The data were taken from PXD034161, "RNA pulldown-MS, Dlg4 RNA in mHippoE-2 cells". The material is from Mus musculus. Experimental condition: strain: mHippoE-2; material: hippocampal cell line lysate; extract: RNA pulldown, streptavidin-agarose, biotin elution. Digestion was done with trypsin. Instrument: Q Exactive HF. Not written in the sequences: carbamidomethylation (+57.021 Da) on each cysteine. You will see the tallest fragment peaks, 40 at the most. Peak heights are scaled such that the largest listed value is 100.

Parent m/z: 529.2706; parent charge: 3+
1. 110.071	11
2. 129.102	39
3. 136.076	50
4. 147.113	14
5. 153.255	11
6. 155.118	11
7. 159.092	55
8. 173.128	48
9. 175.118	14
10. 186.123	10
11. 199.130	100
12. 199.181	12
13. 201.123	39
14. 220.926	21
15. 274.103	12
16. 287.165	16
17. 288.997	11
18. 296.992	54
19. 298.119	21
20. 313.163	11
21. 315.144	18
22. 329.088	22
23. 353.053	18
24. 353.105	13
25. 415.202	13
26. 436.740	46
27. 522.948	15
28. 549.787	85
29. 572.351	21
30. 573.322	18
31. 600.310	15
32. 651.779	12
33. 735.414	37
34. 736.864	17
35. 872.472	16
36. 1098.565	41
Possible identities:
#1 LSDATPEHYLVQGR (confidence 99%)
Modified residues: none; Chemical formula: C69H108N20O23; Calculated monoisotopic mass: 1584.7896 Da; Mass error: +0.2 ppm; Cleavages seen: 8 of 13; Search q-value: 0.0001; Measured neutral mass: 1584.790 Da; Order not fixed by the main ion series: D3-A4, P6-E7, L10-G13
Marked peaks:
175.12 → y_1
572.35 → y_5
735.41 → y_6
872.47 → y_7
436.74 → y_7++
1098.57 → y_9
549.79 → y_9++
600.31 → y_10++
736.86 → y_13++
201.12 → b_2
173.13 → a_2
274.10 → int(SDA)
110.07 → imm H
136.08 → imm Y